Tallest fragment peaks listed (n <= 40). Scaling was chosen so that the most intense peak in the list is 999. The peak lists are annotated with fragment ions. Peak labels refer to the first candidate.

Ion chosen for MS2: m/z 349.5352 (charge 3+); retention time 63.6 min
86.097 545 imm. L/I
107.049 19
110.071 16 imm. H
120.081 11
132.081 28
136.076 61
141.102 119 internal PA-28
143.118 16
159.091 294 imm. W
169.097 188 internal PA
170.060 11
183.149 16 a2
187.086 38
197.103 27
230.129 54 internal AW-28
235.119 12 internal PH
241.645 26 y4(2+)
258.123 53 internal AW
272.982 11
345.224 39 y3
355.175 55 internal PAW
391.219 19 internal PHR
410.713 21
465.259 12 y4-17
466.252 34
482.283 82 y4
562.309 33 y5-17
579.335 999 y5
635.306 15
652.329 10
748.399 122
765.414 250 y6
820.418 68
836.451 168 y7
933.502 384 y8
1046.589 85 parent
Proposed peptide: LPAWPHRGL [very strong]
Modified residues: none
Molecular formula: C50H75N15O10
Precursor error: +1.6 ppm
Matched intensity: 88%
Bonds covered: 6 of 8
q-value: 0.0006
Protein: 28S rRNA (cytosine-C(5))-methyltransferase (NSUN5, Q96P11)
Taxon: Homo sapiens
Stretches of unproven order: R7-L9

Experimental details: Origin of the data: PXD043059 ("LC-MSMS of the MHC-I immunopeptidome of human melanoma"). Biological source: Homo sapiens. Take into account that no protease digestion was applied to these peptides. Spectra from orbitrap.